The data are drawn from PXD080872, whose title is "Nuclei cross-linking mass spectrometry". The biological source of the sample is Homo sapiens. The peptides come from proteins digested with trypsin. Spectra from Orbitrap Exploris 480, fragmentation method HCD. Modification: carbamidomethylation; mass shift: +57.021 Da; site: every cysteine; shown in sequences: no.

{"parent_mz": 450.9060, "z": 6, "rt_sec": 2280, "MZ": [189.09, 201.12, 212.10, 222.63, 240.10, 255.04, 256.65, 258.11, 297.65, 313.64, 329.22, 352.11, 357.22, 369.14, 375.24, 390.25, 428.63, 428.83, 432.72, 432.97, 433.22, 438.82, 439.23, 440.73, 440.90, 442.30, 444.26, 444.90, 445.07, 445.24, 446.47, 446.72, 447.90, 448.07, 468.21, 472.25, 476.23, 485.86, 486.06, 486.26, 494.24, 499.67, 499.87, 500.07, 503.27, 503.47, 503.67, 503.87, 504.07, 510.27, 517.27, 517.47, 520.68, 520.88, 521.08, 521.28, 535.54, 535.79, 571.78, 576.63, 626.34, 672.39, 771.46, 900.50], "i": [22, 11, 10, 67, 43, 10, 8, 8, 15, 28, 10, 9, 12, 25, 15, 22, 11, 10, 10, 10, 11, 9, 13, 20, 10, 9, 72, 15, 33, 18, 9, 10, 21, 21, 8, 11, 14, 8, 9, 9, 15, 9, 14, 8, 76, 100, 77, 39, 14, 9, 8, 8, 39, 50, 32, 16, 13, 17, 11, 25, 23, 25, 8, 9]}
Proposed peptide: TSSGTKPSVKPTSATKSDSNLGGHSIR
Confidence: 90%
Modified residues: none; Monoisotopic mass: 2699.3838 Da; Cleavages seen: 6 of 26; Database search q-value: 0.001; Neutral mass: 2699.392 Da; Stretches of unproven order: T1-S2, S3-K10, P11-K16, S17-L21, S25-R27
Peak identities: 375.24 -> y3 | 256.65 -> y4++ | 626.34 -> y6 | 571.78 -> y11++ | 576.63 -> y17+++ | 189.09 -> b2 | 357.22 -> y3-H2O | 258.11 -> b3-H2O | 447.90 -> precursor-H2O^6 | 448.07 -> precursor-NH3^6